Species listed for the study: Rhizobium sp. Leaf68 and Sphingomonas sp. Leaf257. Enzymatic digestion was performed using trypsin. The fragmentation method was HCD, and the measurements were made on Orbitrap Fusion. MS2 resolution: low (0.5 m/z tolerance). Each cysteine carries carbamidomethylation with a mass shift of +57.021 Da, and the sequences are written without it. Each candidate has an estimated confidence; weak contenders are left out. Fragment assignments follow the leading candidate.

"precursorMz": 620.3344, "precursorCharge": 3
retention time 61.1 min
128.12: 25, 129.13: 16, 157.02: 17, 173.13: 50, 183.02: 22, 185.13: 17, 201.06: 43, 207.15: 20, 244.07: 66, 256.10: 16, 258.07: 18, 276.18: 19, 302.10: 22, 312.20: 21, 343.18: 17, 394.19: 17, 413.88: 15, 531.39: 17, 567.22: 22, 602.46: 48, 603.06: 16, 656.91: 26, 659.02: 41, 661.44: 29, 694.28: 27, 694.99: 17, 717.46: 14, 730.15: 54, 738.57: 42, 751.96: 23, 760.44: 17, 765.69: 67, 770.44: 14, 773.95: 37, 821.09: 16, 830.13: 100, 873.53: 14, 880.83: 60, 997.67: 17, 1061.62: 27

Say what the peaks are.
276.18 y2; 661.44 y6; 760.44 y7; 873.53 y8; 1061.62 y10; 531.39 y10++; 567.22 y11++; 602.46 y12++; 659.02 y13++; 694.28 y14++; 730.15 y15++; 765.69 y16++; 830.13 y17++; 880.83 y18++; 201.06 b2; 821.09 y17-H2O++; 183.02 b2-H2O; 312.20 b3-H2O; 173.13 a2; 302.10 a3

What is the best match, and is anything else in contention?
- VTEAAAIAASTLVGRGDEK [firm]

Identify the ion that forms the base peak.
Identity of m/z 830.13: y17++ - the last 17 residues (EAAAIAASTLVGRGDEK), charge 2+.